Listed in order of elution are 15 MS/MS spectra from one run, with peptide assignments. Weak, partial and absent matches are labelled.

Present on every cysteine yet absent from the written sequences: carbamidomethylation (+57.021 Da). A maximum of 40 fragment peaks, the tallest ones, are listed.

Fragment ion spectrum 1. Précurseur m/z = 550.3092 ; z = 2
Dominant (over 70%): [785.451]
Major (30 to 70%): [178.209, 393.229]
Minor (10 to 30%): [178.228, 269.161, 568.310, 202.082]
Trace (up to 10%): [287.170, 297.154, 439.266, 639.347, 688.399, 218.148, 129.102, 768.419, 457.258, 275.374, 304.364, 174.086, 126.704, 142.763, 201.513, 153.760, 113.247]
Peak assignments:
- 129.102: y1-H2O
- 174.086: a3
- 202.082: b3
- 218.148: y2
- 297.154: b4-H2O
- 393.229: y6^2
- 439.266: int. PK[GG]V
- 568.310: int. PK[GG]VE
- 639.347: int. PK[GG]VEA
- 688.399: y5
- 768.419: y6-NH3
- 785.451: y6
Proposed sequence: GGSLPK[GG]VEAK
Reliability: strong
Modifications: a diglycine remnant of ubiquitin on K6 | Formula: C47H82N14O16 | Calculated mass: 1098.6033 Da | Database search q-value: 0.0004 | Observed mass: 1098.604 Da | Order not fixed by the main ion series: G1-S3, K6-E8, A9-K10

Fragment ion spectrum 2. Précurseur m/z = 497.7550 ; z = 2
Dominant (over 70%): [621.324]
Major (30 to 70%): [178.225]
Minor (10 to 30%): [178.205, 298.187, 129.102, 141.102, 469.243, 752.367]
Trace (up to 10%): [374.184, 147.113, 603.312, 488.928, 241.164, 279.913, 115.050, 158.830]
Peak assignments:
- 129.102: y1-H2O
- 147.113: y1
- 374.184: b2
- 603.312: y5-H2O
- 621.324: y5
- 752.367: y6
Proposed sequence: K[GG]MPFTEK
Reliability: strong
Modifications: a diglycine remnant of ubiquitin on K1 | Formula: C44H71N11O13S | Calculated mass: 993.4954 Da | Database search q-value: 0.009 | Observed mass: 993.495 Da | Order not fixed by the main ion series: P3-E6

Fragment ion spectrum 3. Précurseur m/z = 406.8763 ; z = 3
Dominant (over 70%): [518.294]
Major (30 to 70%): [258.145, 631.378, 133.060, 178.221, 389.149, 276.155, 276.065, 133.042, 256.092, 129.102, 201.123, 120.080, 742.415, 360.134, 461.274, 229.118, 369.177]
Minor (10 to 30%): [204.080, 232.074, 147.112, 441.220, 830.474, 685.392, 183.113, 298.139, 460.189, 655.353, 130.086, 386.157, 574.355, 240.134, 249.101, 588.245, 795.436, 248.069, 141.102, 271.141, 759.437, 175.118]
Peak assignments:
- 129.102: y1-H2O
- 130.086: y1-NH3
- 133.042: imm(C(cam))
- 147.112: y1
- 201.123: a2
- 204.080: int. CA-CO
- 229.118: b2
- 232.074: int. CA
- 248.069: int. DC-CO
- 258.145: y2-H2O
- 276.065: int. DC
- 276.155: y2
- 360.134: int. CAQ
- 389.149: b3
- 460.189: b4
- 518.294: y3
- 588.245: b5
- 631.378: y4
- 742.415: y5-NH3
- 759.437: y5
- 830.474: y6
Proposed sequence: LDCAQLK[GG]EK
Reliability: very strong
Modifications: a diglycine remnant of ubiquitin on K7 | Formula: C50H87N15O18S | Calculated mass: 1217.6074 Da | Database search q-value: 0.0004 | Observed mass: 1217.607 Da | Order not fixed by the main ion series: L1-D2

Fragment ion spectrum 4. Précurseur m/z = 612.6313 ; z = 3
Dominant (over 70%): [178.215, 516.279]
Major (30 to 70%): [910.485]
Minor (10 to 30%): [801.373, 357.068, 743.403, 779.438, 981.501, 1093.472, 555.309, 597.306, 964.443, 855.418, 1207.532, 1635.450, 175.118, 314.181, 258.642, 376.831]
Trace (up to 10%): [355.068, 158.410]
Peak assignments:
- 258.642: y5^2
- 516.279: y5
- 743.403: y7
- 801.373: b6
- 855.418: y8-NH3
- 964.443: b7
- 1093.472: b8
- 1207.532: b9
Proposed sequence: K[GG]QAEETYENIPGQSK
Reliability: strong
Modifications: a diglycine remnant of ubiquitin on K1 | Formula: C77H122N22O30 | Calculated mass: 1834.8697 Da | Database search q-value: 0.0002 | Observed mass: 1834.872 Da | Order not fixed by the main ion series: K1-T6, P11-K15

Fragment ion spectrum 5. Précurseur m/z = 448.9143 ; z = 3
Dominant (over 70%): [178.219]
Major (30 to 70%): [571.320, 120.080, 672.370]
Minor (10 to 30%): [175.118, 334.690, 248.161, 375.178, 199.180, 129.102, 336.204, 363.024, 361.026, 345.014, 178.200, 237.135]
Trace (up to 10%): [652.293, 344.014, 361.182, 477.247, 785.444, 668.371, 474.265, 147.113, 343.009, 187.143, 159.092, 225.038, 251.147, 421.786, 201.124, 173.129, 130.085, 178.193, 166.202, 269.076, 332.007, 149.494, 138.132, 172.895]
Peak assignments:
- 120.080: imm(F)
- 173.129: a2
- 175.118: y1
- 201.124: b2
- 334.690: y6^2
- 361.182: y3
- 474.265: y4
- 477.247: int. K[GG]SF
- 571.320: y5
- 668.371: y6
Proposed sequence: VTK[GG]SFPPLADR
Reliability: very strong
Modifications: a diglycine remnant of ubiquitin on K3 | Formula: C60H97N17O18 | Calculated mass: 1343.7197 Da | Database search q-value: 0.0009 | Observed mass: 1343.721 Da | Order not fixed by the main ion series: V1-T2, K3-F5, A9-D10

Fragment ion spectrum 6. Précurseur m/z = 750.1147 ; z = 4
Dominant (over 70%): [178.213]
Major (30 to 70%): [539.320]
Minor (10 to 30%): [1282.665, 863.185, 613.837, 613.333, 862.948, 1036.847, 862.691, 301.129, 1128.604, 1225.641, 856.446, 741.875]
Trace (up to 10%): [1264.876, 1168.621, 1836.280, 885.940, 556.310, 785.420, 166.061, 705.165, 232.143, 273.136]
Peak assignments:
- 539.320: y5
- 613.333: y10^2
- 613.837: y10^2 iso1
- 785.420: b7
- 856.446: b8
- 1128.604: y9
- 1225.641: y10
- 1282.665: y11
Proposed sequence: KEQTLQGAEEDEDLEGPPSYK[GG]PPTPK
Reliability: weak
Observed mass: 2996.430 Da

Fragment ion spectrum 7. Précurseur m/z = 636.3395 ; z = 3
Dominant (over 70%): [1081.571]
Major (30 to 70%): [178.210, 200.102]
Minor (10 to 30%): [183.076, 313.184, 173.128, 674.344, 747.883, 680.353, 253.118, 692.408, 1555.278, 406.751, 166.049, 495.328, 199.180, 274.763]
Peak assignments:
- 183.076: b2-NH3
- 200.102: b2
- 313.184: b3
- 692.408: y5
- 1081.571: y8
Proposed sequence: AQILGGANTPYEK[GG]GVFK
Reliability: strong
Modifications: a diglycine remnant of ubiquitin on K13 | Formula: C86H135N23O26 | Calculated mass: 1905.9949 Da | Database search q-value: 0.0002 | Observed mass: 1905.997 Da | Order not fixed by the main ion series: A1-Q2, L4-T9, P10-E12, K13-K17

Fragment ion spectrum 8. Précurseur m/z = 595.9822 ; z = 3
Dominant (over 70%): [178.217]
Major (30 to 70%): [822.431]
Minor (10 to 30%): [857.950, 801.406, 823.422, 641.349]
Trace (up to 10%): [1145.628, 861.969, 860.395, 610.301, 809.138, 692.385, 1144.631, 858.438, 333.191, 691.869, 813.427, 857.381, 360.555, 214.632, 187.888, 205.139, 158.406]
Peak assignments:
- 333.191: y2
- 641.349: y9^2
- 691.869: y10^2
- 813.427: y13-H2O^2
- 822.431: y13^2
- 857.950: y14^2
- 1144.631: y8
- 1145.628: y8 iso1
Proposed sequence: AAGGFTHDELLK[GG]VWK
Reliability: strong
Competing matches: AAGGFTHDELLKVWK[GG] (very weak)
Modifications: a diglycine remnant of ubiquitin on K12 | Formula: C82H124N22O23 | Calculated mass: 1784.9210 Da | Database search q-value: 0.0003 | Observed mass: 1784.925 Da | Order not fixed by the main ion series: G3-F5, D8-V13, W14-K15

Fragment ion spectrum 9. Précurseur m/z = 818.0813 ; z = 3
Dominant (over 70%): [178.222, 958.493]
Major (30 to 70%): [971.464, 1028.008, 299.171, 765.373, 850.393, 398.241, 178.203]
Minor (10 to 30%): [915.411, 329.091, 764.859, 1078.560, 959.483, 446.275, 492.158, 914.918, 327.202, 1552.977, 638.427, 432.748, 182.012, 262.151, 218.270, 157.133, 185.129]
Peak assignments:
- 157.133: a2
- 185.129: b2
- 299.171: b3
- 327.202: int. INV
- 398.241: b4
- 446.275: y3
- 764.859: y12^2
- 850.393: y14^2
- 914.918: y15^2
- 971.464: y16^2
- 1028.008: y17^2
Proposed sequence: AINVLLEGNPDTHSWEMVGK[GG]K
Reliability: weak
Competing matches: AINVLLEGNPDTHSWEMVGKK[GG] (very weak)
Observed mass: 2451.222 Da

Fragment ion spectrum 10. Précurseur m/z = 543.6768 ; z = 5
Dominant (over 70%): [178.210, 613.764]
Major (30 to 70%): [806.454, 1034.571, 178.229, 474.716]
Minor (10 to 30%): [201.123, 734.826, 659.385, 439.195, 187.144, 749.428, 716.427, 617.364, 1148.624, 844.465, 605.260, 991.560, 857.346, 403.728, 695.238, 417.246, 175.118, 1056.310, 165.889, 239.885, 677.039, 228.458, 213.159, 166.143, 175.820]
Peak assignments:
- 175.118: y1
- 213.159: int. VI
- 403.728: y5^2
- 417.246: y3
- 439.195: b8^2
- 474.716: b9^2
- 605.260: b11-NH3^2
- 613.764: b11^2
- 659.385: y4
- 734.826: b13^2
- 806.454: y5
- 1034.571: y7
Proposed sequence: NTHATTHNAYDLEVIDIFK[GG]IER
Reliability: strong
Modifications: a diglycine remnant of ubiquitin on K19 | Formula: C119H184N34O39 | Calculated mass: 2713.3460 Da | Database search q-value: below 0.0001 | Observed mass: 2713.348 Da | Order not fixed by the main ion series: N1-N8, Y10-D11, L12-E13, V14-I15, D16-I17, I20-E21

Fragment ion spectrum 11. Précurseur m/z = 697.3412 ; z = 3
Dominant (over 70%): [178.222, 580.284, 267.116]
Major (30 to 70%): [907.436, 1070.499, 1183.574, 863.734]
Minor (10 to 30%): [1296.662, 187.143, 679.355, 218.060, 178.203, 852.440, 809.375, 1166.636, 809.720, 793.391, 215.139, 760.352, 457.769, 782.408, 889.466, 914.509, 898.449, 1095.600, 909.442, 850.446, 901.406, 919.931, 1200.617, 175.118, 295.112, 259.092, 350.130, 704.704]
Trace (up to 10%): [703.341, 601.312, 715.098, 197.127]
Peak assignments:
- 175.118: y1
- 267.116: a2
- 295.112: b2
- 580.284: y5
- 679.355: y6
- 793.391: y7
- 889.466: y15-H2O^2
- 898.449: y15^2
- 907.436: b7
- 1070.499: y9
- 1183.574: b9
- 1296.662: y11
Proposed sequence: MYDAAK[GG]LLYNNVSNFGR
Reliability: very strong
Modifications: a diglycine remnant of ubiquitin on K6 | Formula: C92H140N26O28S | Calculated mass: 2089.0051 Da | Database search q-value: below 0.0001 | Observed mass: 2089.002 Da | Order not fixed by the main ion series: M1-Y2, D3-K6, S13-G16

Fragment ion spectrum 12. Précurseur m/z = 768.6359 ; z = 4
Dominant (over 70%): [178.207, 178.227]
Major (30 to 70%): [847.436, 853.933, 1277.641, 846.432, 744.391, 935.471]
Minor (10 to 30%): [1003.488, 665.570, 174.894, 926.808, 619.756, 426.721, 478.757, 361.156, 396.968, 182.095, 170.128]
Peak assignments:
- 846.432: b7
- 847.436: y7
- 853.933: y15^2
- 935.471: y16^2
- 1277.641: y11
Proposed sequence: LK[GG]TSTSNVEQYQAMVTSLEESLNKEK
Reliability: weak
Observed mass: 3070.514 Da

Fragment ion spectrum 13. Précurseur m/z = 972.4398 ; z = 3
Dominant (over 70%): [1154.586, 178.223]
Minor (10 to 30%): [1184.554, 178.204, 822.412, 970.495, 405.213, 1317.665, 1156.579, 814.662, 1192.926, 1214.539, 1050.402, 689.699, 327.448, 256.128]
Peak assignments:
- 256.128: b3-H2O
- 970.495: y8
- 1154.586: y10
- 1184.554: y19^2
- 1317.665: y11
Proposed sequence: SSVNCPFSSQDM[Oxidation]K[GG]YPSPFFVFGEK
Reliability: weak
Observed mass: 2914.298 Da

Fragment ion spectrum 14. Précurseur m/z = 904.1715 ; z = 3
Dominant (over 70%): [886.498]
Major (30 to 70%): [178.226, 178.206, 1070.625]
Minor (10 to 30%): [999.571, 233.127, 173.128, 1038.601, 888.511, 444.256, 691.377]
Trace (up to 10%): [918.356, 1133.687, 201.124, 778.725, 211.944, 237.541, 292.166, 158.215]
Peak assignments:
- 173.128: a2
- 201.124: b2
- 886.498: y7
- 999.571: y8
- 1038.601: b10
- 1070.625: y9
- 1133.687: b11-H2O
Proposed sequence: TVLGQQILGQLDSSSLALPSEAK[GG]LK
Reliability: weak
Observed mass: 2709.493 Da

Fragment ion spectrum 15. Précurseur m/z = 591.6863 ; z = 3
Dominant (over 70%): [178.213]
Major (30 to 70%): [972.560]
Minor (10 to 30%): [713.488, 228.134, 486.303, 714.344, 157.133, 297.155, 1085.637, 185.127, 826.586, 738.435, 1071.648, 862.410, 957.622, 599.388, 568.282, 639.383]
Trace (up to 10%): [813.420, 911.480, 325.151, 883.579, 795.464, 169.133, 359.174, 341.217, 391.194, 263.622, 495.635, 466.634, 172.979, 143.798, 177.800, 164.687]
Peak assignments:
- 157.133: a2
- 185.127: b2
- 341.217: int. NLL
- 391.194: int. LYN
- 639.383: y4
- 972.560: y7
- 1085.637: y8
Proposed sequence: LALYNLLAYVK[GG]HLK
Reliability: moderate
Competing matches: LALYNLLAYVKHLK[GG] (very weak)
Observed mass: 1772.037 Da

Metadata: Material from Homo sapiens was analysed. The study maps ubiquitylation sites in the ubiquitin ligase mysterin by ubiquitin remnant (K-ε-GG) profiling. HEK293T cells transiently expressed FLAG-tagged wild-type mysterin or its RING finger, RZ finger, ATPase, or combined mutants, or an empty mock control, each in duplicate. Experimental condition: strain: HEK293T; material: cells; genotype: mysterin ATPase mutant (K2426A/K2775A) overexpression; extract: K-ε-GG ubiquitin remnant peptide enrichment. Cleavage enzyme: trypsin. The instrument in this experiment was Orbitrap Fusion Lumos; ions were fragmented by HCD.